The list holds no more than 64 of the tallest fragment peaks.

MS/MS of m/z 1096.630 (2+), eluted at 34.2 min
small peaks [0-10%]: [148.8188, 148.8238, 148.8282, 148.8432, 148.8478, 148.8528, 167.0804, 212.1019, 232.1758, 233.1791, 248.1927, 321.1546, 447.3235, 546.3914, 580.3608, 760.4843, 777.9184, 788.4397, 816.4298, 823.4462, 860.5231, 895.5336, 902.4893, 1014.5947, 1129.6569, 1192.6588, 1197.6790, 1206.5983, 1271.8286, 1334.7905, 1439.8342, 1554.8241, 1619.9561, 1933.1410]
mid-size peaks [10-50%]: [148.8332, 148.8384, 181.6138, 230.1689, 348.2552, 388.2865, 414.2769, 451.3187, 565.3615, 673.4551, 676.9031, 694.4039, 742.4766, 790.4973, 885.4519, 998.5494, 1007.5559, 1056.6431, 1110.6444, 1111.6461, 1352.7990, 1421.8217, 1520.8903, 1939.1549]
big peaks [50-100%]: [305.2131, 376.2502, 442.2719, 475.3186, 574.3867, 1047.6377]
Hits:
1. [+304.2071]-AVVVS[+79.9663]PK[+304.2071]EENK[+304.2071], probability 99%
PTMs: a TMTpro tag on the N-terminus, phosphorylation on S5, a TMTpro tag on K7 and a TMTpro tag on K11 | Monoisotopic mass: 2191.2435 Da | Backbone bonds with an ion: 9 of 10 | Species: Homo sapiens
Peak labels: 451.32 [y1], 565.36 [y2], 694.40 [y3], 823.45 [y4], 1352.80 [y6], 676.90 [y6++], 376.25 [b1], 475.32 [b2], 574.39 [b3], 673.46 [b4], 1334.79 [y6-H2O], 1421.82 [y7-H3PO4], 1520.89 [y8-H3PO4], 1619.96 [y9-H3PO4], 742.48 [b5-H3PO4], 1271.83 [b7-H3PO4], 348.26 [a1], 447.32 [a2], 546.39 [a3], 1047.64 [precursor-H3PO4++], 788.44 [internal PK[+304.2071]EE], 902.49 [internal PK[+304.2071]EEN], 305.21 [tag ion]

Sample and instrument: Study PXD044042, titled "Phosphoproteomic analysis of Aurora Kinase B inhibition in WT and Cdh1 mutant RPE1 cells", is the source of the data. The sample was prepared from Homo sapiens. The sample: strain: RPE1; material: cells; tmt mix: wild type and Cdh1 mutant, barasertib and untreated. The proteins underwent trypsin digestion. Fragmentation: HCD; instrument: Orbitrap Eclipse.